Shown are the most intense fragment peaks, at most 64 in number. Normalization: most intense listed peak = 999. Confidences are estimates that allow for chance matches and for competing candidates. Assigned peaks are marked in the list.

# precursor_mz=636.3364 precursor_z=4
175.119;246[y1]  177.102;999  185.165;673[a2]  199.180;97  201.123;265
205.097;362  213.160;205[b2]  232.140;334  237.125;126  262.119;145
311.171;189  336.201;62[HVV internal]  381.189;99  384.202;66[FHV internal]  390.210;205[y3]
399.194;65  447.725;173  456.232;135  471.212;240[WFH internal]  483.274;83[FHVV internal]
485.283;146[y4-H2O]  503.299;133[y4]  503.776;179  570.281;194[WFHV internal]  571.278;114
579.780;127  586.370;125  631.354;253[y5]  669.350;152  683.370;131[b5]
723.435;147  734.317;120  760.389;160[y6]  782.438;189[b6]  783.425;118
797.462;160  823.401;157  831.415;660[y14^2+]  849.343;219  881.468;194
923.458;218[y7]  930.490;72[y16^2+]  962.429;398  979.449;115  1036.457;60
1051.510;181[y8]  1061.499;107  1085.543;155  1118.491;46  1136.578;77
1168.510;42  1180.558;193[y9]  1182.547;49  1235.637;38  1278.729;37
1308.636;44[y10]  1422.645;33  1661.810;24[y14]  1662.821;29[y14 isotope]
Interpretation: VIWFHVVPAANKEQYEQLSQR
Estimated confidence: almost certain
Other possibilities: -
Theoretical neutral mass: 2541.3128 Da | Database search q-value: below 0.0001 | Protein: Partitioning defective 3 homolog (Pard3, Q99NH2) | Residues: 352-372 | Protein's organism: Mus musculus | Neutral mass: 2541.316 Da

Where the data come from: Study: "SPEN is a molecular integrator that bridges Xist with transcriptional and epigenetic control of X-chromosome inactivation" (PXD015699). Sample organism: Mus musculus. Recorded for this sample: material: nuclear extract; extract: GFP-trap immunoprecipitate. Proteins were digested with trypsin. Spectra were acquired by HCD fragmentation; the instrument was Q Exactive HF-X.